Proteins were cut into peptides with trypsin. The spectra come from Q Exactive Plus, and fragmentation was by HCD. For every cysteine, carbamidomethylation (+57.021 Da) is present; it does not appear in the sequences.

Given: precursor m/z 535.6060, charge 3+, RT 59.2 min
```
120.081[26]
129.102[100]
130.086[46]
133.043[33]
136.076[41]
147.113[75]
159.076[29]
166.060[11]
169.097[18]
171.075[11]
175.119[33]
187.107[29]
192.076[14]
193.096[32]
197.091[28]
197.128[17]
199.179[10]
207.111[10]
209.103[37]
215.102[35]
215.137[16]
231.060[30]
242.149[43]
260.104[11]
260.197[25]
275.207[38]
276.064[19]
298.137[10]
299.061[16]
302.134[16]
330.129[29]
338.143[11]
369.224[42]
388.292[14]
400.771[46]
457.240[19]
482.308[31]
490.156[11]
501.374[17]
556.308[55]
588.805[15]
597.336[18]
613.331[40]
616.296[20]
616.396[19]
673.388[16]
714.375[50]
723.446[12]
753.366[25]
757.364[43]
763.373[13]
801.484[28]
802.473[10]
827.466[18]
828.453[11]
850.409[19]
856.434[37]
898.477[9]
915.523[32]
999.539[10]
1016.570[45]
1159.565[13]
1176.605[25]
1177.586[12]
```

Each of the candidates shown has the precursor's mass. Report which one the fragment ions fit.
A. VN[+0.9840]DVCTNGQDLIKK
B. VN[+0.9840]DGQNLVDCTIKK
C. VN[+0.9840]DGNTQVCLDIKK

A

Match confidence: secure, 99%
Peak annotations: 129.102: y1-H2O, 130.086: y1-NH3, 133.043: Imm-C(cam), 147.113: y1, 187.107: a2, 197.091: b2-H2O, 215.102: b2, 275.207: y2, 302.134: a3, 330.129: b3, 388.292: y3, 490.156: int. N[+0.9840]DVC, 501.374: y4, 588.805: y10++, 616.396: y5, 753.366: y13++, 801.484: y7, 915.523: y8, 999.539: y9-NH3, 1016.570: y9, 1159.565: y10-NH3, 1176.605: y10